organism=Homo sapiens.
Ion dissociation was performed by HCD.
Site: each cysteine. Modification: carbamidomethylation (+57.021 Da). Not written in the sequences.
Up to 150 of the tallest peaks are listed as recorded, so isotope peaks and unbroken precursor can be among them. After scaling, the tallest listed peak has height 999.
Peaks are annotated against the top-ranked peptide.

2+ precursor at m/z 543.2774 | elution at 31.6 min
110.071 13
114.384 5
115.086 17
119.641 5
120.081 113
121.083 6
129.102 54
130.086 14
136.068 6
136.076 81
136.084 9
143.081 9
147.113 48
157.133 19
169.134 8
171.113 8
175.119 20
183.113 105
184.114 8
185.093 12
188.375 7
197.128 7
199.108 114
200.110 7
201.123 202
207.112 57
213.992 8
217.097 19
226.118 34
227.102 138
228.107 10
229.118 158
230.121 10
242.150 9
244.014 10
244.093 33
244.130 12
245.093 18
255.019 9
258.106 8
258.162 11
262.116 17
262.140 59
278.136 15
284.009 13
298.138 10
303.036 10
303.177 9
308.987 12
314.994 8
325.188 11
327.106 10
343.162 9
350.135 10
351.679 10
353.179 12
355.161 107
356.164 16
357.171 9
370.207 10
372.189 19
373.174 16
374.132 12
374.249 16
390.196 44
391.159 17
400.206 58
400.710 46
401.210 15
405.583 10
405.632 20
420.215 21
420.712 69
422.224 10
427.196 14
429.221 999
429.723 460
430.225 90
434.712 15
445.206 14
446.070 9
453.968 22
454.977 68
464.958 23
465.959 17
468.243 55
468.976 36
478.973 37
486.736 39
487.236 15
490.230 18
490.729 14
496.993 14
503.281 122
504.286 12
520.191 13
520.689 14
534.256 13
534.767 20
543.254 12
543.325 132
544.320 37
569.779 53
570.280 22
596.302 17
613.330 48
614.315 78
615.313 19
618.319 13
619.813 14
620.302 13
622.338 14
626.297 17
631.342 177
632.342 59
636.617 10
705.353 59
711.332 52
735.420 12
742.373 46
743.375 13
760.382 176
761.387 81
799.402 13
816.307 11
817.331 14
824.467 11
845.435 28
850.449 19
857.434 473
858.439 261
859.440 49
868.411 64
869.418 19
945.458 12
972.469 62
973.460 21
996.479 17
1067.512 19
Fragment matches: 429.221 y7^2, 857.434 y7, 429.723 y7^2+i, 858.439 y7+i, 201.123 a2, 631.342 y5, 760.382 y6, 229.118 b2, 227.102 internal PE, 503.281 y4, 199.108 internal PE-CO, 355.161 internal PEQ, 430.225 y7^2+2i, 761.387 y6+i, 614.315 y5-NH3, 420.712 y7-NH3^2, 972.469 y8, 262.140 y2, 632.342 y5+i, 468.243 internal PEQL, 129.102 y1-H2O, 711.332 internal PEQLQD, 859.440 y7+2i, 147.113 y1, 613.330 y5-H2O, 742.373 y6-H2O, 390.196 y3, 486.736 y8^2, 244.093 internal QD, 420.215 y7-H2O^2, 534.767 parent-NH3^2, 615.313 y5-NH3+i, 372.189 y3-H2O, 596.302 internal PEQLQ, 356.164 internal PEQ+i, 373.174 y3-NH3, 487.236 y8^2+i, 130.086 y1-NH3, 743.375 y6-H2O+i, 244.130 y2-H2O, 504.286 y4+i, 230.121 b2+i, 228.107 internal PE+i, 370.207 internal QLQ, 242.150 internal QL, 258.106 internal EQ, 200.110 internal PE-CO+i
Match: IDPEQLQDK (99%)
Cleavages seen: 8 of 8; Observed mass: 1084.540 Da